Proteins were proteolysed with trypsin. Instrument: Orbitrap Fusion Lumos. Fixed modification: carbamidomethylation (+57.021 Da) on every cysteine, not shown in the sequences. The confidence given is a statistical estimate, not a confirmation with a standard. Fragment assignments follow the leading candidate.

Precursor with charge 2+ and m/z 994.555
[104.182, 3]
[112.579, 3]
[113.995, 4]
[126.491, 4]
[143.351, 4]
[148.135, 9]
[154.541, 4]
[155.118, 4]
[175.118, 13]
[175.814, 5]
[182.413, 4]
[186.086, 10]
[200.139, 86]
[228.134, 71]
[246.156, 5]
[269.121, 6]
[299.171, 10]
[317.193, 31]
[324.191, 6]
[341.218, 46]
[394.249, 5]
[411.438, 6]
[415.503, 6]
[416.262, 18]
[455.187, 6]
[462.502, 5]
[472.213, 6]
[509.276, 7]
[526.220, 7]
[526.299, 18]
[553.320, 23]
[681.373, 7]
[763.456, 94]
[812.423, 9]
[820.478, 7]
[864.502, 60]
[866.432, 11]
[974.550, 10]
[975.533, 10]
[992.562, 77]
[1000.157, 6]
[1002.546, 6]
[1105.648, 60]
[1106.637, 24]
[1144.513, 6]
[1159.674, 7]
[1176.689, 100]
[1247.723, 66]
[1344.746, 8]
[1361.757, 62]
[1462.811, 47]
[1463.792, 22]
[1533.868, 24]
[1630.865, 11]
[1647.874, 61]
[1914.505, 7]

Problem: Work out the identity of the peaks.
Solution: [(1176.689, "y11"), (763.456, "y7"), (200.139, "a2"), (992.562, "y9"), (228.134, "b2"), (1247.723, "y12"), (1361.757, "y13"), (1647.874, "y16"), (1105.648, "y10"), (864.502, "y8"), (1462.811, "y14"), (341.218, "b3"), (317.193, "y3"), (553.320, "y5"), (416.262, "y4"), (526.299, "b5"), (175.118, "y1"), (1630.865, "y16-NH3"), (866.432, "b9-NH3"), (186.086, "int NA"), (299.171, "int INA"), (974.550, "y9-H2O"), (975.533, "y9-NH3"), (812.423, "b8"), (1344.746, "y13-NH3"), (509.276, "b5-NH3"), (324.191, "b3-NH3"), (246.156, "y2")]

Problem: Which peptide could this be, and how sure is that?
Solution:
- NLINATNAALQTPLHVAAR | near certain

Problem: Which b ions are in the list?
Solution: b2, b3, b5 and b8.

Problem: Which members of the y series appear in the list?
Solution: y1, y2, y3, y4, y5, y7, y8, y9, y10, y11, y12, y13, y14 and y16.

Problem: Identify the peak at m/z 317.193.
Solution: The peak at m/z 317.193 is the ion y3, which here means the last 3 residues (AAR), charge 1+.

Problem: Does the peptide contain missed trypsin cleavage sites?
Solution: No missed sites.